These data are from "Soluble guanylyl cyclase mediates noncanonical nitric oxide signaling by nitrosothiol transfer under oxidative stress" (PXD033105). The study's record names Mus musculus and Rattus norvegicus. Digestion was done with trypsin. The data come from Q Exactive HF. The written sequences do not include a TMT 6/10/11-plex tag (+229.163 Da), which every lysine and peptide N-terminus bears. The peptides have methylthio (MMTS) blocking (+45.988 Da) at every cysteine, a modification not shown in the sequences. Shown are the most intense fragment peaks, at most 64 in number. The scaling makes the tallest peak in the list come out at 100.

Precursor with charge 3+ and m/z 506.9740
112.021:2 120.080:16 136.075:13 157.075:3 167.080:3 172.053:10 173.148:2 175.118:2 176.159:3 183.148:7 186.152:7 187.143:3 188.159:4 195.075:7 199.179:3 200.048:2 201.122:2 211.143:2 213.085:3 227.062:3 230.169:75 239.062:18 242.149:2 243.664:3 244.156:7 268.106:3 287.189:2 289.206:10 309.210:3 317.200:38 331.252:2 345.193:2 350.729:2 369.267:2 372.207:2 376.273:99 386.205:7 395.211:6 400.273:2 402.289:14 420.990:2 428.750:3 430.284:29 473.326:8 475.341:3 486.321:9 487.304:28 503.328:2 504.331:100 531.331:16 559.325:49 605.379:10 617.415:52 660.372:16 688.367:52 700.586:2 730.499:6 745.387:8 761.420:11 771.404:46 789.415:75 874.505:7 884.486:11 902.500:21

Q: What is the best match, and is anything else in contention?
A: SLEETIIQK
Certainty: high

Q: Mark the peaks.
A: {"230.169": "intact tag", "242.149": "internal IQ", "244.156": "y2-NH3++", "289.206": "a1", "309.210": "y3++", "317.200": "b1", "376.273": "y1", "402.289": "a2", "430.284": "b2", "486.321": "y2-H2O", "487.304": "y2-NH3", "504.331": "y2", "531.331": "a3", "559.325": "b3", "617.415": "y3", "660.372": "a4", "688.367": "b4", "730.499": "y4", "761.420": "a5", "771.404": "b5-H2O", "789.415": "b5", "874.505": "a6", "884.486": "b6-H2O", "902.500": "b6"}

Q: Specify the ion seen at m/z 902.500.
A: The peak at m/z 902.500 comes from b6, that is, the first 6 residues (SLEETI), charge 1+.

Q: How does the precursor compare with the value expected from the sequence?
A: Taking 506.9763 as the calculated m/z, the error equals -4.5 ppm.

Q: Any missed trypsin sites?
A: The peptide contains none.